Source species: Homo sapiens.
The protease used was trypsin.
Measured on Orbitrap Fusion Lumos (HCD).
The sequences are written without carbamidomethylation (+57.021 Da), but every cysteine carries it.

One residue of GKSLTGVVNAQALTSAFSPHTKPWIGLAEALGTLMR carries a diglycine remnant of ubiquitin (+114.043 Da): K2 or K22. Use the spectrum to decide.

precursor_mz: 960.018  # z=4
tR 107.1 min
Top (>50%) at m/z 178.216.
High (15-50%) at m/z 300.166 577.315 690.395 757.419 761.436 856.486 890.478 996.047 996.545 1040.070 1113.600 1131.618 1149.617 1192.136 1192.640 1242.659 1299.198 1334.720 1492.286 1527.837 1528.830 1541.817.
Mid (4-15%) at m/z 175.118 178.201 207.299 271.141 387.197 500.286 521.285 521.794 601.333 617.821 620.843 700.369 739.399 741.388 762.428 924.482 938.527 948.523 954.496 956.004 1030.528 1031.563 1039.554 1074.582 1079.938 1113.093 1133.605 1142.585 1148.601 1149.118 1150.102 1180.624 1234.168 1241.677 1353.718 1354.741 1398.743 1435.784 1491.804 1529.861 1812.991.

It is on K2, making the peptide GK[+114.0429]SLTGVVNAQALTSAFSPHTKPWIGLAEALGTLMR. Judged by y22 2+ at 1192.136, y23 2+ at 1242.659 and y25 2+ at 1334.720, the fit is to K2 and not to K22.

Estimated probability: 99%
Annotation: {"175.118": "y1", "271.141": "int. AQA", "300.166": "b2", "387.197": "b3", "500.286": "b4", "521.285": "b10 2+", "577.315": "y5", "601.333": "b5", "620.843": "b12 2+", "690.395": "y6", "739.399": "b7-H2O", "757.419": "b7", "761.436": "y7", "856.486": "b8", "890.478": "y8", "938.527": "y17-H2O 2+", "996.047": "y18 2+", "996.545": "y18 2+ iso1", "1039.554": "y19 2+", "1074.582": "y10", "1113.093": "y20 2+", "1113.600": "y11-H2O", "1131.618": "y11", "1148.601": "y21 2+", "1192.136": "y22 2+", "1192.640": "y22 2+ iso1", "1234.168": "y23-NH3 2+", "1242.659": "y23 2+", "1299.198": "y24 2+", "1334.720": "y25 2+", "1353.718": "b25 2+", "1398.743": "y26 2+", "1527.837": "y14", "1528.830": "y14 iso1", "1541.817": "b15"}